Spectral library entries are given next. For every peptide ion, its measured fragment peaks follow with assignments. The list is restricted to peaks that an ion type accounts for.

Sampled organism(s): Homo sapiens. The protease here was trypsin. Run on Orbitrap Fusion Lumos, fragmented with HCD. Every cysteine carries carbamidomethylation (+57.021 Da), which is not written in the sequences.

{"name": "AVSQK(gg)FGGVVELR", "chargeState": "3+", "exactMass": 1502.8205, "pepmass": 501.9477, "mz_values": [143.117,171.113,175.119,216.097,288.204,417.246,458.236,516.315,559.816,610.337,628.338,672.405,729.426,876.490], "intensity_values": [96.73,43.70,26.37,12.02,35.30,34.06,24.63,78.27,37.94,20.02,21.31,21.81,100.00,90.09], "label": ["a2","b2","y1","internal SQ","y2","y3","internal SQK(gg)","y4","y9^2","b5-H2O","b5","y6","y7","y8"]}
Estimated confidence: high